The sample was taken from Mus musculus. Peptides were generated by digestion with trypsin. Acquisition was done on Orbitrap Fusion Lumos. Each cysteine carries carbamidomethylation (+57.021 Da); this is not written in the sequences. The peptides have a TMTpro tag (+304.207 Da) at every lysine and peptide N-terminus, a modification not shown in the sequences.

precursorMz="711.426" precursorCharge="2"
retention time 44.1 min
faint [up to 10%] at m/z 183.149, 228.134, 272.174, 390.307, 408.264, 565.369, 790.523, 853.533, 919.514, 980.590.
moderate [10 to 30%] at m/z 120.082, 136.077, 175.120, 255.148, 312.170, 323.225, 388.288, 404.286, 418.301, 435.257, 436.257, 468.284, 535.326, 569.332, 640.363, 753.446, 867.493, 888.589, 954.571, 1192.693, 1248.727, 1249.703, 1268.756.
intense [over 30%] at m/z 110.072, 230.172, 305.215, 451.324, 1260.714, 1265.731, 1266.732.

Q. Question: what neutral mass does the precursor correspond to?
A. That works out to 1420.837 Da: (m/z − 1.00728) × 2.

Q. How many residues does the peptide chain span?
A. 10 residues in total.

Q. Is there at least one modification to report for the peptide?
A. None to report.

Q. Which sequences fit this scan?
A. YTALNLIGPR, 0.99

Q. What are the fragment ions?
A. 305.215 [intact tag] | 640.363 [b3] | 867.493 [b5] | 136.077 [imm(Y)] | 175.120 [y1] | 569.332 [b2] | 255.148 [y2-NH3] | 753.446 [b4] | 312.170 [y3-NH3] | 468.284 [b1] | 954.571 [y9] | 980.590 [b6] | 272.174 [y2] | 853.533 [y8]

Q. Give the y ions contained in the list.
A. y1, y2, y8 and y9.

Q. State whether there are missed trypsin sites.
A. Zero missed sites.